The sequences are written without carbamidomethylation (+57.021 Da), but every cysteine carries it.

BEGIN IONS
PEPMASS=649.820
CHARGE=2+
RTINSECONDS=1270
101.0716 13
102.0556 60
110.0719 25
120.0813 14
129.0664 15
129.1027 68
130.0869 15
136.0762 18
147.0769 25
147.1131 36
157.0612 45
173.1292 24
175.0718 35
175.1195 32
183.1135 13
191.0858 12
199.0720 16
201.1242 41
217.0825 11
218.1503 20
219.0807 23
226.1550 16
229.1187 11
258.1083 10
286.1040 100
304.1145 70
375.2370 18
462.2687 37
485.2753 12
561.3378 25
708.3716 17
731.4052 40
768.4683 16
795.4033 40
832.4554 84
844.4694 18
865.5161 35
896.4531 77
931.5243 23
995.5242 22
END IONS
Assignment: SSEVTSM(+15.99)VSSIR (99%)
Modifications: oxidation on M7; Chemical formula: C51H91N15O22S; Monoisotopic mass: 1297.6184 Da; Intensity explained: 70%; Bonds covered: 9 of 11; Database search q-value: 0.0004; Source protein: Vitellogenin A (VgA, A0A1L5LBJ0); Location: 320-331; Peptide ends: one end was not made by the enzyme
Assignments: b3-H2O = 286.1040; y8-CH4SO = 832.4554; y8 = 896.4531; b3 = 304.1145; immonium E = 102.0556; b2-H2O = 157.0612; int(VT) = 201.1242; y7-CH4SO = 731.4052; y7 = 795.4033; y4 = 462.2687; b2 = 175.0718; y1 = 175.1195; y5 = 561.3378; a2 = 147.0769; int(VT-CO) = 173.1292; y9-CH4SO = 931.5243; y9 = 995.5242; y3 = 375.2370; y6 = 708.3716; int(SE-H2O) = 199.0720; int(VT-H2O) = 183.1135; int(SE) = 217.0825; int(EV) = 229.1187

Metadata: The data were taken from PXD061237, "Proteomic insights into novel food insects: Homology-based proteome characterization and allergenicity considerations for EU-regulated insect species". Six edible insect species were profiled by nanoflow LC-MS/MS to build homology-based protein databases and detect allergens. The design compares species rather than treatments. Sample conditions: material: dried whole insect powder. Cleaved with trypsin. The experiment used Q Exactive HF as its mass spectrometer.